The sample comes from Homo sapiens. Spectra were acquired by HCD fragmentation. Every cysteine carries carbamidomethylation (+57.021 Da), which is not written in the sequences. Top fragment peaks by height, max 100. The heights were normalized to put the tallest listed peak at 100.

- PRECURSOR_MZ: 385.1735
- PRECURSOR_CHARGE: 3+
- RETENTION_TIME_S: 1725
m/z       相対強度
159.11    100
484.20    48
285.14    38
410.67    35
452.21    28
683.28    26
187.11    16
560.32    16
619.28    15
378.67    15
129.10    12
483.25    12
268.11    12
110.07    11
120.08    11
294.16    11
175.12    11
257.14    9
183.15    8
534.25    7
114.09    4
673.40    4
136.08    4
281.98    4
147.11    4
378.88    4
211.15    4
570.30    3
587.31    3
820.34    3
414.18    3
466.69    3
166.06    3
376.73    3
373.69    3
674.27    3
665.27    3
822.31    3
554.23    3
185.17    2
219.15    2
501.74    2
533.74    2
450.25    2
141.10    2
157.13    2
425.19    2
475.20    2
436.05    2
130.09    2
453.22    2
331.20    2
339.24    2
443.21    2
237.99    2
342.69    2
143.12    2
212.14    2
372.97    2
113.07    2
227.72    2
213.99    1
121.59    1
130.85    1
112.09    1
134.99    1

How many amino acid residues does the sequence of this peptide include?
Peptide length = 9 residues.

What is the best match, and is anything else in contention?
  SVFHEEMM(+15.99)K	85%
  SVFHEEM(+15.99)MK	15%
Localization is not certain.

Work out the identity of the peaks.
110.07 immonium H; 120.08 immonium F; 129.10 y(1)-H2O; 130.09 y(1)-NH3; 147.11 y(1); 159.11 a(2); 187.11 b(2); 257.14 internal-FH-CO; 285.14 internal-FH; 378.67 y(6)-CH4SO²⁺; 410.67 y(6)²⁺; 414.18 internal-FHE; 425.19 y(3); 452.21 y(7)-CH4SO²⁺; 475.20 y(7)-H2O²⁺; 484.20 y(7)²⁺; 501.74 y(8)-CH4SO²⁺; 533.74 y(8)²⁺; 554.23 y(4); 619.28 y(5)-CH4SO; 665.27 y(5)-H2O; 683.28 y(5); 820.34 y(6)

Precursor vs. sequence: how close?
m/z calculated: 385.1721. Resulting error: +3.7 ppm.

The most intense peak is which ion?
m/z 159.11 is due to a(2), that is, the first 2 residues (SV), charge 1+, minus CO.

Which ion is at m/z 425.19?
The peak at m/z 425.19 is y(3): the last 3 residues (MMK), charge 1+.

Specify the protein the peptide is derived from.
Tubby-related protein 3 (TULP3, O75386), residues 14 to 22.